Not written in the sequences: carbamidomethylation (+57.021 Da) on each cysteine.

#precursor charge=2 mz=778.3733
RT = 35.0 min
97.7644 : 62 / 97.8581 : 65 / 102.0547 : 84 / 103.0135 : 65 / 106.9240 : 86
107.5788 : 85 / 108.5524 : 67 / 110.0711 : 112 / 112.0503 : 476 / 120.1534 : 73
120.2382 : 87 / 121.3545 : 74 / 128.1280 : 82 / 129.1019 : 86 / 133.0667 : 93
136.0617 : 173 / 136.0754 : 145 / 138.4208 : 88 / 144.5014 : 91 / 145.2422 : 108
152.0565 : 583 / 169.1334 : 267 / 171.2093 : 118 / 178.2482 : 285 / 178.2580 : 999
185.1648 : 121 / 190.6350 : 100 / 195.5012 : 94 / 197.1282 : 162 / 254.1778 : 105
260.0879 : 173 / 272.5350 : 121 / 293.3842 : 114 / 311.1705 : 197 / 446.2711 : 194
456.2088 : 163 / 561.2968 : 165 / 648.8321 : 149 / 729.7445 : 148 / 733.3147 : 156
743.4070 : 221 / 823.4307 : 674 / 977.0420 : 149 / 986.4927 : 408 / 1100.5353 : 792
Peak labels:
- 136.0754: Y immonium
- 260.0879: b3+
- 311.1705: internal PVN
- 446.2711: y4+
- 456.2088: b5+
- 561.2968: y5+
- 648.8321: y11++
- 733.3147: b7+
- 823.4307: y7+
- 986.4927: y8+
- 1100.5353: y9+
ID: SGDPVNYYVDTAVR (fairly confident)
Mods: none; Formula: C68H102N18O24; Explained intensity: 36%; Bonds covered: 6 of 13; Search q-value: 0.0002; Protein match: Small ribosomal subunit protein uS3 (RPS3, P23396); Protein positions: 160-173; Precursor neutral mass: 1554.732 Da; Specificity: one end was not made by the enzyme; Order taken from the database: S1-D3, P4-V5, Y8-V9, T11-R14

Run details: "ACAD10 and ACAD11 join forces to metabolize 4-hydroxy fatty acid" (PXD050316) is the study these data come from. The analysed material came from Homo sapiens. Sample conditions: material: cell lysate affinity pull-down; extract: anti-HA pull-down. The digesting enzyme was trypsin. Which instrument and fragmentation? Orbitrap Fusion Lumos and HCD.